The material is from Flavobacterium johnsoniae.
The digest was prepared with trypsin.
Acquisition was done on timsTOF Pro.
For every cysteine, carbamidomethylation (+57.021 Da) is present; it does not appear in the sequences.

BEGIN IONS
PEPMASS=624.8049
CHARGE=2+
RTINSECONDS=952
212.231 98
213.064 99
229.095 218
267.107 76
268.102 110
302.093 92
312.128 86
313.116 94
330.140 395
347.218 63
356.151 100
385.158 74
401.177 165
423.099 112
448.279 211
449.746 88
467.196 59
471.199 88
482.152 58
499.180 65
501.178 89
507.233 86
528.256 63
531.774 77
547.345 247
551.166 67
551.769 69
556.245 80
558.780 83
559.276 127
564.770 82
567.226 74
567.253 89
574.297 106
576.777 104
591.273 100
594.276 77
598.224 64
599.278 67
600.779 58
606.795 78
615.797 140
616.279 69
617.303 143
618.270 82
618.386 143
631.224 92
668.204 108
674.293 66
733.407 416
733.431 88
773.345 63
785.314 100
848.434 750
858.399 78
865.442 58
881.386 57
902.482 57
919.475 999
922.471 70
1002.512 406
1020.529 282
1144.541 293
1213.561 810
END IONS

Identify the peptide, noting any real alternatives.
- NNTADDAVTTVK (prob. 99%)

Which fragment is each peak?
[(229.095, "b2"), (312.128, "b3-H2O"), (313.116, "b3-NH3"), (330.140, "b3"), (401.177, "b4"), (448.279, "y4"), (499.180, "b5-NH3"), (547.345, "y5"), (558.780, "y11-H2O²⁺"), (559.276, "y11-NH3²⁺"), (615.797, "prec-H2O²⁺"), (618.386, "y6"), (631.224, "b6"), (733.407, "y7"), (848.434, "y8"), (919.475, "y9"), (1002.512, "y10-H2O"), (1020.529, "y10")]

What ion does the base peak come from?
Identity of m/z 919.475: y9 - the last 9 residues (ADDAVTTVK), charge 1+.

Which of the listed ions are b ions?
b2, b3, b4 and b6.

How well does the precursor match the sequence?
The m/z calculates to 624.8070, so the error is -3.3 ppm.